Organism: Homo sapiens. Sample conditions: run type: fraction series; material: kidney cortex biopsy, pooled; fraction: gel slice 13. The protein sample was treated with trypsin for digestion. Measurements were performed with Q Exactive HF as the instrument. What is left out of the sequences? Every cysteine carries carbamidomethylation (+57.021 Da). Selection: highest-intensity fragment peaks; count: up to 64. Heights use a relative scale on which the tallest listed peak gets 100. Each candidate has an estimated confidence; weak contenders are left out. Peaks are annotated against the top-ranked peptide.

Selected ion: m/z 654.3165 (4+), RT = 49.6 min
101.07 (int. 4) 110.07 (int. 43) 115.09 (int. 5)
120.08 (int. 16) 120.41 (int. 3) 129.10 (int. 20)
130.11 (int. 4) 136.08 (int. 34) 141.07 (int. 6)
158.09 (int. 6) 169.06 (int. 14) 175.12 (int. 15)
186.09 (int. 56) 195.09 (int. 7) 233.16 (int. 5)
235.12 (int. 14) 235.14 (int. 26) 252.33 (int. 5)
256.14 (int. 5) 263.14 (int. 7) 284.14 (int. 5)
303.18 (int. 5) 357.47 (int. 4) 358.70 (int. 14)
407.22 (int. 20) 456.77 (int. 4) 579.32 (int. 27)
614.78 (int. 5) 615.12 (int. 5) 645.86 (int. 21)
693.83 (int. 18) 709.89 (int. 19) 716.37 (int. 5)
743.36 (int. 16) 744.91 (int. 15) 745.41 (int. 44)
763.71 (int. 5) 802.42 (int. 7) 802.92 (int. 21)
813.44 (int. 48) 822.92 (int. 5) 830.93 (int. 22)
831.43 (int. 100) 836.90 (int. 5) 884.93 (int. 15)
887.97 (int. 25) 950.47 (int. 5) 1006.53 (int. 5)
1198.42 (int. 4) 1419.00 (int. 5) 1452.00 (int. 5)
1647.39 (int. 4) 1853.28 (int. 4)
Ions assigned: {"y1 +R": 175.12, "y3 +AG": 303.18, "y5 +YL": 579.32, "y6 +H": 716.37, "y6 2+": 358.70, "y7 +P": 813.44, "y7 2+": 407.22, "y12 2+": 693.83, "y13 2+ +V": 743.36, "y15 2+ +PW": 884.93, "b2 +VY": 263.14, "y1-NH3": 158.09, "a2": 235.14, "Imm-H": 110.07, "Imm-F": 120.08, "Imm-Y": 136.08}
Matches:
  VYM(ox)GHGGKPWVSDFSHPHYLAGR: 90%
Modifications: oxidation on M3 | Chemical formula: C120H168N34O31S | Calculated monoisotopic mass: 2613.2335 Da | Precursor error: +1.3 ppm | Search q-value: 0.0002 | Precursor neutral mass: 2613.237 Da